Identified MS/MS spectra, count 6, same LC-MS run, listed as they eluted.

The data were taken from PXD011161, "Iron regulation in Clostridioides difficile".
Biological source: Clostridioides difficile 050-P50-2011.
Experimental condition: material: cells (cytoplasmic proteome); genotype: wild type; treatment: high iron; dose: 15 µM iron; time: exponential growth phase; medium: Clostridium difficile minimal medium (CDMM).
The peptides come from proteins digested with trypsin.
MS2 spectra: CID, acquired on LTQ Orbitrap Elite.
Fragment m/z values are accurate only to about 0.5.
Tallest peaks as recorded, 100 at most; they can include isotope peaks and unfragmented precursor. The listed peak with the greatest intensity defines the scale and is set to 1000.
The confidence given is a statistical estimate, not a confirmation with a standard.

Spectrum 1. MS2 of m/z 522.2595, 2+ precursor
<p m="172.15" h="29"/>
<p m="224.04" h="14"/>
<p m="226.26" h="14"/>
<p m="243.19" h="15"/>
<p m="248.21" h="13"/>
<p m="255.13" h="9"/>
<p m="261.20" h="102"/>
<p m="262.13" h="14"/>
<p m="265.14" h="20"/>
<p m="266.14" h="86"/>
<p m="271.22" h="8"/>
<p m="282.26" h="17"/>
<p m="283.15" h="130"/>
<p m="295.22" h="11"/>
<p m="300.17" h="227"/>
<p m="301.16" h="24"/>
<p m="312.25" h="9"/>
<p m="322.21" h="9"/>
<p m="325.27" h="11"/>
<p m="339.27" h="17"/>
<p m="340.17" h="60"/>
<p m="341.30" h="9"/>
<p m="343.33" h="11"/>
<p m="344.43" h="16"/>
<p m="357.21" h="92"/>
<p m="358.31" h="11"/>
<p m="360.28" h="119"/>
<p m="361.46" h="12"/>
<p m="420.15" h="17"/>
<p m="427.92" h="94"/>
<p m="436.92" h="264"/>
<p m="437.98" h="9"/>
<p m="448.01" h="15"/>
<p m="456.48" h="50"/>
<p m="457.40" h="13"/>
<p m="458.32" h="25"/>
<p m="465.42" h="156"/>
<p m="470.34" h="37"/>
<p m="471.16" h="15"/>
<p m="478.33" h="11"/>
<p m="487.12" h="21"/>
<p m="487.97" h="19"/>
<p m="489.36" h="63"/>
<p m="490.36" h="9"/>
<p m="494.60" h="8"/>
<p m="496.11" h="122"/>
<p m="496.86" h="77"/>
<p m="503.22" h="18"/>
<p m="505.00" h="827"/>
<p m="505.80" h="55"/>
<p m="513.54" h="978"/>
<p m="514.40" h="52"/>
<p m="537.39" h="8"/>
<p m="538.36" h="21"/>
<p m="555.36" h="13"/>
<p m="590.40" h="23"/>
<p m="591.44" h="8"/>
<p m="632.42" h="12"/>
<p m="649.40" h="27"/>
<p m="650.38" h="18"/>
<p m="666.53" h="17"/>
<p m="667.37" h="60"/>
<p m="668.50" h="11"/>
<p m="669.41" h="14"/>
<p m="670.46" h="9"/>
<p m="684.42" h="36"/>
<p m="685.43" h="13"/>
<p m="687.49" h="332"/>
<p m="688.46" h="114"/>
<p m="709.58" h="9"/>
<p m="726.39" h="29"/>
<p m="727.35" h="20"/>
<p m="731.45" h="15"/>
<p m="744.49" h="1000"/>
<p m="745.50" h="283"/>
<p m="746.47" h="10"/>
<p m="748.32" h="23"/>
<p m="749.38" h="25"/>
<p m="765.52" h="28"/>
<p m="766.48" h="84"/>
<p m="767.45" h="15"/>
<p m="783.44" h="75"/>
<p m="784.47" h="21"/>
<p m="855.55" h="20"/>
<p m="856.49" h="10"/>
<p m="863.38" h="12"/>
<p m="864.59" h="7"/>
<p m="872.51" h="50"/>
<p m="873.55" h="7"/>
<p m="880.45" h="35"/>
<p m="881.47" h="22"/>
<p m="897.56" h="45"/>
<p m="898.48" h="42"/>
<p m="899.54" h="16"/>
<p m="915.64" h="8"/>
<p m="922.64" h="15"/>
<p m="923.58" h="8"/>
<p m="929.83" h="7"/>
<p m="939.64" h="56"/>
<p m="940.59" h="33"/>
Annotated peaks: 261.20 = y2 +NK | 360.28 = y3 +V | 489.36 = y4 +E | 590.40 = y5 +T | 687.49 = y6 +P | 744.49 = y7 +G | 872.51 = y8 +Q | 436.92 = y8^2 | 465.42 = y9^2 +G | 172.15 = b2 +NG | 300.17 = b3 +Q | 357.21 = b4 +G | 684.42 = b7 +PTE | 783.44 = b8 +V | 897.56 = b9 +N | 726.39 = y7-H2O | 855.55 = y8-NH3 | 427.92 = y8-H2O^2 | 283.15 = b3-NH3 | 340.17 = b4-NH3 | 538.36 = b6-NH3 | 667.37 = b7-NH3 | 765.52 = b8-H2O | 766.48 = b8-NH3 | 880.45 = b9-NH3 | 513.54 = precursor-H2O^2 | 358.31 = b4+i | 361.46 = y3+i | 490.36 = y4+i | 591.44 = y5+i | 668.50 = b7-NH3+i | 685.43 = b7+i | 688.46 = y6+i | 745.50 = y7+i | 767.45 = b8-NH3+i | 784.47 = b8+i | 856.49 = y8-NH3+i | 873.55 = y8+i | 881.47 = b9-NH3+i
Putative peptide: NGQGPTEVNK [99%]
PTMs: none | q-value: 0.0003 | Measured neutral mass: 1042.504 Da

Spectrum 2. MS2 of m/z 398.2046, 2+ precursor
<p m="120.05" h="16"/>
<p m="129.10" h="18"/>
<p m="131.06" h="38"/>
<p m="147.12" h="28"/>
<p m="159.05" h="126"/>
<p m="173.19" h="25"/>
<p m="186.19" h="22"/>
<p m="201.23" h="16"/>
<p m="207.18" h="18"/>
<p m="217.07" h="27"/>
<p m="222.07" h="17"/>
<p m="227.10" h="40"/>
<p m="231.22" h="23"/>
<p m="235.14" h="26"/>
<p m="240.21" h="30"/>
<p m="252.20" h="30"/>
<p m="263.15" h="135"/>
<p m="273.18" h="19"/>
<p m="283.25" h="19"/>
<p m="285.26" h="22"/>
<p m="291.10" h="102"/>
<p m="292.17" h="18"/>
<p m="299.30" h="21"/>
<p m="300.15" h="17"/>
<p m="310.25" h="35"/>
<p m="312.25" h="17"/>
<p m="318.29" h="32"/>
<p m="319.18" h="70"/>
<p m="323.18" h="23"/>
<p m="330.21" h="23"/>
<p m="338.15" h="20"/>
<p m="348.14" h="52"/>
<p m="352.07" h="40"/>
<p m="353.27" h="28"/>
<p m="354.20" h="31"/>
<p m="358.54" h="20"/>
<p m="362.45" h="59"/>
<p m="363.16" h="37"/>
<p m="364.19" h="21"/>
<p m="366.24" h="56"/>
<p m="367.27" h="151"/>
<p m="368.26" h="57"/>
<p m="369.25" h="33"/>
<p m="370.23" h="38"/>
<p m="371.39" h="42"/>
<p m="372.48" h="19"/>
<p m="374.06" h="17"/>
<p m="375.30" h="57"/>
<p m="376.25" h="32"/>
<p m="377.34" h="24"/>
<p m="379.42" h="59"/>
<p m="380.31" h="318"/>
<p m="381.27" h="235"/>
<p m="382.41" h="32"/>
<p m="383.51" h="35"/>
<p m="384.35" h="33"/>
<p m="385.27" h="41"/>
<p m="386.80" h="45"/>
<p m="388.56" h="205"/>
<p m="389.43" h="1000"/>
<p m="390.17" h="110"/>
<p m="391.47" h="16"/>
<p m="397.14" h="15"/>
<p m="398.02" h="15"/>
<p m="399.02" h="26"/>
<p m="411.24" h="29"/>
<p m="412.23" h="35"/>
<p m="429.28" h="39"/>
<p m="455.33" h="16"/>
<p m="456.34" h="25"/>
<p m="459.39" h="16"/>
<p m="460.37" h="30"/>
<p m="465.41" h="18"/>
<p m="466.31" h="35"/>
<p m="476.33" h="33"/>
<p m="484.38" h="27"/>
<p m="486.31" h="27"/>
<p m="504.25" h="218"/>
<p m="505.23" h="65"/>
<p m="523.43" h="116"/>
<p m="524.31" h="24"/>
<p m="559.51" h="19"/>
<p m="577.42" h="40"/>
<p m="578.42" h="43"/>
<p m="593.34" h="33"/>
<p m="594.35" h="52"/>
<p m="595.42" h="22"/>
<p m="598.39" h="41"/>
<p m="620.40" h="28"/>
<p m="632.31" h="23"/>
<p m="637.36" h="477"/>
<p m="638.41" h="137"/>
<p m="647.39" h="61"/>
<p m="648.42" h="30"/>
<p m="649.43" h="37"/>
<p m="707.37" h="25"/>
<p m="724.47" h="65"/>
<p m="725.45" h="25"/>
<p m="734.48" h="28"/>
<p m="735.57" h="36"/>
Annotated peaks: 147.12 = y1 +K | 310.25 = y2 +Y | 367.27 = y3 +G | 466.31 = y4 +V | 523.43 = y5 +G | 637.36 = y6 +N | 724.47 = y7 +S | 159.05 = b2 +AS | 330.21 = b4 +NG | 429.28 = b5 +V | 486.31 = b6 +G | 649.43 = b7 +Y | 411.24 = b5-H2O | 412.23 = b5-NH3 | 632.31 = b7-NH3 | 389.43 = precursor-H2O^2 | 390.17 = precursor-NH3^2 | 524.31 = y5+i | 638.41 = y6+i | 725.45 = y7+i
Putative peptide: ASNGVGYK [99%]
PTMs: none | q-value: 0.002 | Measured neutral mass: 794.395 Da

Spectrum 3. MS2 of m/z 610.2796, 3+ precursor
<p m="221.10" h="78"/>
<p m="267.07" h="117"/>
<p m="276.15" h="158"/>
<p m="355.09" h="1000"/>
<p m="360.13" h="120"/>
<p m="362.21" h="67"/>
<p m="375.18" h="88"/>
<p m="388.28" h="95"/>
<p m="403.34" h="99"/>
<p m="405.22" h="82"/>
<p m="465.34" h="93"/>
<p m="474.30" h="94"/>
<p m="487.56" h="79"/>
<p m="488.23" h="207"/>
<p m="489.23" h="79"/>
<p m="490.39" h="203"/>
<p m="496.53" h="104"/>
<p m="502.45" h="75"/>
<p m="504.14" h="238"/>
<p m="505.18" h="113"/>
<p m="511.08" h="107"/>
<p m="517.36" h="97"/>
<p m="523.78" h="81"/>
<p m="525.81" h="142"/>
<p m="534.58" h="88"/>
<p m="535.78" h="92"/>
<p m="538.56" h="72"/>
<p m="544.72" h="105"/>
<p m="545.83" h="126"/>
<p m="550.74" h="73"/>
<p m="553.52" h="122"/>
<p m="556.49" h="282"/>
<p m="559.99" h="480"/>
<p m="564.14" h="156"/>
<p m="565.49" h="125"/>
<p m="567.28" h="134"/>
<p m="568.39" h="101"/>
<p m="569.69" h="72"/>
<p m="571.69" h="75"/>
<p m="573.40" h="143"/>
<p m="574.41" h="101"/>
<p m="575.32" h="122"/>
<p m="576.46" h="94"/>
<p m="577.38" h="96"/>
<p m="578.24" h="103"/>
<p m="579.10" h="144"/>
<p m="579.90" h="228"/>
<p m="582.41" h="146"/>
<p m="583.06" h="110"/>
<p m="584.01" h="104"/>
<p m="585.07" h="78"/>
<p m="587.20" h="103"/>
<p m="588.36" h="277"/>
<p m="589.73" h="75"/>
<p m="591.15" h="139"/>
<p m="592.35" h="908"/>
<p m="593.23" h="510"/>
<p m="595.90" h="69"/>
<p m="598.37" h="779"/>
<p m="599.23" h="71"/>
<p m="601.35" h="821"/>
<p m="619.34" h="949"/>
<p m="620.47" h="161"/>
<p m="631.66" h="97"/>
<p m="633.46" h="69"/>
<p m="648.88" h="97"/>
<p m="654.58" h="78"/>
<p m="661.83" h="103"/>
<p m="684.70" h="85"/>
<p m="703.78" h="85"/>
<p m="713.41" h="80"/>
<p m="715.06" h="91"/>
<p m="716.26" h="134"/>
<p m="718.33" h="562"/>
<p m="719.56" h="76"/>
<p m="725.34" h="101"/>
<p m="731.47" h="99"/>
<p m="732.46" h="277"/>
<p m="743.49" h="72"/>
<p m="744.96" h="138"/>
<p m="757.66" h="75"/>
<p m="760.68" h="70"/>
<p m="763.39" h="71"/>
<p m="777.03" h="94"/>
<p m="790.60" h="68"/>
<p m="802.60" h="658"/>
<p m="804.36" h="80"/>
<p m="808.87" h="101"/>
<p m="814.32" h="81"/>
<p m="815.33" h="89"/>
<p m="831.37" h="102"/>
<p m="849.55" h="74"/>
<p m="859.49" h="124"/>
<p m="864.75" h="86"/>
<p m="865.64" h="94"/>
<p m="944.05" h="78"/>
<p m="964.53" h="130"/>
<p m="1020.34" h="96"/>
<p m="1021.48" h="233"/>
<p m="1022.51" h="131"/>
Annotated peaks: 619.34 = y5 | 718.33 = y6 +V | 777.03 = y13^2 | 763.39 = b6 | 556.49 = b9^2 +SNF | 601.35 = y5-H2O | 490.39 = y4 or y8^2 | 620.47 = y5+i
Putative peptide: EFENENSNFVETEIK [98%]
PTMs: none | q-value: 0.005 | Organism: Clostridioides difficile | Measured neutral mass: 1827.817 Da

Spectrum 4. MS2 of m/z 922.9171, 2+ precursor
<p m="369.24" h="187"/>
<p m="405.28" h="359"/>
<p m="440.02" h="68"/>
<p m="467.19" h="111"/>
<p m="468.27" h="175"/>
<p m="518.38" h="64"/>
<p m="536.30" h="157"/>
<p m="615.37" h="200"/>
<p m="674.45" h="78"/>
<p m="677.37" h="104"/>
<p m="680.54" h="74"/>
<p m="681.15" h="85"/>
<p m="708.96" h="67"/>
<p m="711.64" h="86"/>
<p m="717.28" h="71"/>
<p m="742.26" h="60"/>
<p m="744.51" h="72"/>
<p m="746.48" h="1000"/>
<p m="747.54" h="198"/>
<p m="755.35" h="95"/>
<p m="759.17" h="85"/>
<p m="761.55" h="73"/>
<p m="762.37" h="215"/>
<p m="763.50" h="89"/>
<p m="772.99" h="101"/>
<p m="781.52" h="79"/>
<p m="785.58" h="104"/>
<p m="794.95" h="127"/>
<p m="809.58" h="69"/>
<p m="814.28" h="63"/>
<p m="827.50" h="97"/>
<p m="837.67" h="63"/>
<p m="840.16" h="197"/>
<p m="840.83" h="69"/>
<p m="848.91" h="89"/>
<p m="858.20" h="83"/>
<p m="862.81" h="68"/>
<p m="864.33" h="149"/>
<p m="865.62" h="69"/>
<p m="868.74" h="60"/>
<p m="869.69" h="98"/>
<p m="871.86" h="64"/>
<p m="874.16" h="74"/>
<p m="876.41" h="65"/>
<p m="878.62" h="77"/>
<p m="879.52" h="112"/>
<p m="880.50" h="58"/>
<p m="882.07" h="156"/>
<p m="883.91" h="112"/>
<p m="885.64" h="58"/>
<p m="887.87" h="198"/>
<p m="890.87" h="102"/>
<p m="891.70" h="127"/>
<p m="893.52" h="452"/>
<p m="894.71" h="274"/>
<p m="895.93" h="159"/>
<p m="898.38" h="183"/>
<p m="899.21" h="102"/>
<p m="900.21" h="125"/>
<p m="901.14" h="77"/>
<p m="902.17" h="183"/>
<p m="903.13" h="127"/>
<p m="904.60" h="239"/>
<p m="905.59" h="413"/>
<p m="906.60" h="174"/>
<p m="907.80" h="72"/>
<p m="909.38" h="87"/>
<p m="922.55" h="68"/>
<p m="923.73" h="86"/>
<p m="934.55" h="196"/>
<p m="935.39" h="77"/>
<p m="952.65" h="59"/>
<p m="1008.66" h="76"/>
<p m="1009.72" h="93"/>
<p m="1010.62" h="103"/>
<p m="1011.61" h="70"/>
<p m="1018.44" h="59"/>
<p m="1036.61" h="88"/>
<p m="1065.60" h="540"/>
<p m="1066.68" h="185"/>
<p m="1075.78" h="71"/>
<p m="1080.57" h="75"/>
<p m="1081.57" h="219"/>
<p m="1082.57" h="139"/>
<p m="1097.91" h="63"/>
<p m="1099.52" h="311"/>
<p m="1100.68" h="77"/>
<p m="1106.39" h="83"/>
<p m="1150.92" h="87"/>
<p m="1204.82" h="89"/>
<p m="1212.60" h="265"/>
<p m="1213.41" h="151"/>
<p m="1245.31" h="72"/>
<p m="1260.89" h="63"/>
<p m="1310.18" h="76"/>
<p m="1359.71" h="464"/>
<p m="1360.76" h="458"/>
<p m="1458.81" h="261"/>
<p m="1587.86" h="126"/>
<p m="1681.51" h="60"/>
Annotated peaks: 405.28 = y3 +TER | 536.30 = y4 +M | 746.48 = y6 +PL | 893.52 = y7 +F | 1008.66 = y8 +D | 1065.60 = y9 +G | 1212.60 = y10 +M[+15.9949] | 1359.71 = y11 +F | 680.54 = y11^2 | 1458.81 = y12 +V | 1587.86 = y13 +E | 1099.52 = b9 | 518.38 = y4-H2O | 876.41 = y7-NH3 | 369.24 = b3-H2O | 468.27 = b4-H2O | 615.37 = b5-H2O | 762.37 = b6-H2O | 1081.57 = b9-H2O | 747.54 = y6+i | 763.50 = b6-H2O+i | 894.71 = y7+i | 1066.68 = y9+i | 1082.57 = b9-H2O+i | 1100.68 = b9+i | 1213.41 = y10+i | 1360.76 = y11+i
Putative peptide: EQEVFM[+15.9949]GDFPLMTER [99%]
PTMs: oxidation on M6 | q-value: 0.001 | Organism: Clostridioides difficile | Measured neutral mass: 1843.820 Da

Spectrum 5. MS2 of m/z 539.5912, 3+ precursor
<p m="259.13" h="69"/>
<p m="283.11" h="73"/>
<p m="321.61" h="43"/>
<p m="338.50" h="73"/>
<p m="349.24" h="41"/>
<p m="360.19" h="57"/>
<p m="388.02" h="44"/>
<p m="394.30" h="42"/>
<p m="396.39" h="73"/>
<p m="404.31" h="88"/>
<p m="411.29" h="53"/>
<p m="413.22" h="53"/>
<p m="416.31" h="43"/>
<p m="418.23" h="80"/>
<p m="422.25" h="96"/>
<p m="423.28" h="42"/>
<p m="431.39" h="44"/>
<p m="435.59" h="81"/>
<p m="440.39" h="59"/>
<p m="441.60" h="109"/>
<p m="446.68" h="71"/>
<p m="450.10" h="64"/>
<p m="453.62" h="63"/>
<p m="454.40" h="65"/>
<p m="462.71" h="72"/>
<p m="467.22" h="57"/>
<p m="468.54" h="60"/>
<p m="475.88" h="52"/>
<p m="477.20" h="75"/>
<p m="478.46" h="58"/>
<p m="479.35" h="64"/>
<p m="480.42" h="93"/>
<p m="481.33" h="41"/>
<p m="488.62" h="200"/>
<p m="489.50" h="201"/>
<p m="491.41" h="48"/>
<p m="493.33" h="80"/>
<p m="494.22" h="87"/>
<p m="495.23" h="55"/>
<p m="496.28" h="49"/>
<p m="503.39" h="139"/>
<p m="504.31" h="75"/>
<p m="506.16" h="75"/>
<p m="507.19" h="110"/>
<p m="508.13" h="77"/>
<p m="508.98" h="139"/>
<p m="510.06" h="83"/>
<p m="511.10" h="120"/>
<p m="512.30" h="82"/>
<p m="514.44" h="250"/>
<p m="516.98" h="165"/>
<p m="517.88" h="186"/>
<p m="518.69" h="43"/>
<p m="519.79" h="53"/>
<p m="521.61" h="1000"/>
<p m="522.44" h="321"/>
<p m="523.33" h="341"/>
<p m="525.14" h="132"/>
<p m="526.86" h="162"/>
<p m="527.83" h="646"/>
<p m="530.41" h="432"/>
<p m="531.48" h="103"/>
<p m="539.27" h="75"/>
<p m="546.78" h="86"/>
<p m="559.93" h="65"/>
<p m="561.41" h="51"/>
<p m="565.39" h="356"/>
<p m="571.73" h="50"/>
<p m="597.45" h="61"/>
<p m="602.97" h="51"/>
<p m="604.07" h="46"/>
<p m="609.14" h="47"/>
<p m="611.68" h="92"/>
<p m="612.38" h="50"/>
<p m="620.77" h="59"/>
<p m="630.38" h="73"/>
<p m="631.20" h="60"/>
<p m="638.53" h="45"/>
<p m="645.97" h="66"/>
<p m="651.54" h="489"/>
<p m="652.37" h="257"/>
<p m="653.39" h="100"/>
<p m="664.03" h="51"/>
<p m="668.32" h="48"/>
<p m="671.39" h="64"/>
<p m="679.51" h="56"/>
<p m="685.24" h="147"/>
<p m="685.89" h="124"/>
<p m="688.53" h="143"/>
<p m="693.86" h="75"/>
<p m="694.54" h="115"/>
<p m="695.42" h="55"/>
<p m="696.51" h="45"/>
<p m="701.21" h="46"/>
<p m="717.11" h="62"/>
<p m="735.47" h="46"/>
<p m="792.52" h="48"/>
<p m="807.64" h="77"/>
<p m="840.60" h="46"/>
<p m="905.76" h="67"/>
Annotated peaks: 418.23 = y3 +ENR | 565.39 = y4 +F | 694.54 = y5 +E | 404.31 = y6^2 +L | 503.39 = y8^2 +PT | 546.78 = y9^2 +S | 525.14 = b4 | 612.38 = b5 +S | 526.86 = b9^2 | 517.88 = b9-H2O^2 | 695.42 = y5+i
Putative peptide: EFTFSPTLEFENR [90%]
PTMs: none | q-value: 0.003 | Measured neutral mass: 1615.752 Da

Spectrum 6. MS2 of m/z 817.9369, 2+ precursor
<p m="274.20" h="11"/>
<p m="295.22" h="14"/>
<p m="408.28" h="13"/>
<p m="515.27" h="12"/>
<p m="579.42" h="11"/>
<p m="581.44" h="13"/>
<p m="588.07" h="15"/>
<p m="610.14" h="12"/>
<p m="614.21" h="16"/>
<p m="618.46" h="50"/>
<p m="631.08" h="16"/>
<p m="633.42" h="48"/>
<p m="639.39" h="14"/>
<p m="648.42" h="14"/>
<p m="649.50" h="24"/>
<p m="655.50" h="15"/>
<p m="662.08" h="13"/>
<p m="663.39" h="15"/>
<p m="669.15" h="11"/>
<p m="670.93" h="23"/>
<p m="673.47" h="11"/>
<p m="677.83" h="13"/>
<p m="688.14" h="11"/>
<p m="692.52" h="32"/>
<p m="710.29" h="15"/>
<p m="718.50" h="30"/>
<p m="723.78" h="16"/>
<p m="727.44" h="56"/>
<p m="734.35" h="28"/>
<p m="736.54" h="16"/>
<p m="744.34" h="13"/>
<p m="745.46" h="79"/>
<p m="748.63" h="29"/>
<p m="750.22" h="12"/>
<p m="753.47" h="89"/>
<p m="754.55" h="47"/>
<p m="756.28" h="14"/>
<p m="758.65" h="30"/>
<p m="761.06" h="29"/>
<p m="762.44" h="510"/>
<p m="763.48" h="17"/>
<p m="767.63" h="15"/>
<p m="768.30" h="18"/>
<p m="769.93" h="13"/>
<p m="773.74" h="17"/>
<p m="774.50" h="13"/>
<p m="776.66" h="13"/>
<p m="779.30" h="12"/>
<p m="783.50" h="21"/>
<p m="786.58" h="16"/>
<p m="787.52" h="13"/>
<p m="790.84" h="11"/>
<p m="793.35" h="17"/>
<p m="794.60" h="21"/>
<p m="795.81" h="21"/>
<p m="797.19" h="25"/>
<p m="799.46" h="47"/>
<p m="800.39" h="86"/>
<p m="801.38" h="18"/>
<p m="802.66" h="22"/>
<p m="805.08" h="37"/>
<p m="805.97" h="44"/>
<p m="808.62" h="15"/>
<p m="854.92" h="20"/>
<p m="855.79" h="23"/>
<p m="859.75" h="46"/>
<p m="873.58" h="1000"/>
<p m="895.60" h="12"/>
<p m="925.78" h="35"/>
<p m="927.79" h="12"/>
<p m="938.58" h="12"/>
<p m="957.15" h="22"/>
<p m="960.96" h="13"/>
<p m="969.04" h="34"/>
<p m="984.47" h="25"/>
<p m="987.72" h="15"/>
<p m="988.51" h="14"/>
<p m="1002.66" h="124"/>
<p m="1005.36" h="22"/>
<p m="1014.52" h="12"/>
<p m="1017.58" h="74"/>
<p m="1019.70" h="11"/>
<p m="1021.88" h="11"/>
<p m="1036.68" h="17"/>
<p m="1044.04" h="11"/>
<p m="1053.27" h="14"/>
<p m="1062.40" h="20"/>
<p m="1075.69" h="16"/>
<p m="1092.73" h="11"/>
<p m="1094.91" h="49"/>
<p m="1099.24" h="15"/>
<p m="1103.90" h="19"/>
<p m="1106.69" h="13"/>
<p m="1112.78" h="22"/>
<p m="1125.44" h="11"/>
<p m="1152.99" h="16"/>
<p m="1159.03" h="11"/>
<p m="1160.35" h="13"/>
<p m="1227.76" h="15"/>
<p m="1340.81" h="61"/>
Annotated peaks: 618.46 = y5 | 873.58 = y8 +PGT | 1002.66 = y9 +E | 633.42 = b5 | 762.44 = b6 +E | 1017.58 = b9 +PGT | 758.65 = y7-H2O | 745.46 = b6-NH3 | 763.48 = b6+i
Putative peptide: IYENIEPGTPIILY [90%]
PTMs: none | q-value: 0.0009 | Measured neutral mass: 1633.859 Da